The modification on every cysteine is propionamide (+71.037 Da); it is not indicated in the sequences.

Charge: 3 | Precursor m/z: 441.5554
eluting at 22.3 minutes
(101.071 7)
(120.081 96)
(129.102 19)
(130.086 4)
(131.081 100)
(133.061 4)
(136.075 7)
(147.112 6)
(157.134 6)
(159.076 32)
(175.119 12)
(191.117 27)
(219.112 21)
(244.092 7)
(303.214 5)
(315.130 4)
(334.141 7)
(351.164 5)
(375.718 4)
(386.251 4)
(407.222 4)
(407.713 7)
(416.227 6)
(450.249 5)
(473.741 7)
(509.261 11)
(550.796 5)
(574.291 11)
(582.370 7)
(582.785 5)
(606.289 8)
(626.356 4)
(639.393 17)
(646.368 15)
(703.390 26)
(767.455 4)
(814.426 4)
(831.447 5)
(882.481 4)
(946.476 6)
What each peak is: 131.08 is a2, 120.08 is imm. F, 159.08 is b2, 191.12 is internal AF-CO, 703.39 is y6, 219.11 is internal AF, 639.39 is y6-CH4SO, 646.37 is y5, 175.12 is y1, 509.26 is y9++, 334.14 is internal FAD, 101.07 is imm. Q, 582.37 is y5-CH4SO, 244.09 is internal DQ, 473.74 is y8++, 407.71 is y7-NH3++, 416.23 is y7++, 946.48 is y8, 303.21 is y2, 831.45 is y7, 450.25 is y3, 882.48 is y8-CH4SO, 814.43 is y7-NH3, 386.25 is y3-CH4SO, 767.46 is y7-CH4SO, 315.13 is internal ADQ
Sequences that fit: {"SAFADQGPVM(+15.99)KR": "very high"}
Mods: oxidation on M10
Theoretical neutral mass: 1321.6449 Da
Error: -0.4 ppm
Matched intensity: 83%
Bonds covered: 9 of 11
Precursor neutral mass: 1321.644 Da

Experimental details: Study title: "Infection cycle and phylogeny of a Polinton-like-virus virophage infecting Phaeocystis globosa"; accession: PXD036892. Viral lysates: SDS lysis, SDS-PAGE and in-gel trypsin digestion, 60 min gradient. Cells: SDS lysis, bead beating and sonication, S-Trap in-solution trypsin digestion, 120 min gradient. Nano-LC-MS/MS on Q Exactive Plus or HF, positive mode, data-dependent HCD. The sample: method: Q Exactive HF. Digestion: trypsin. The experiment used HCD for fragmentation.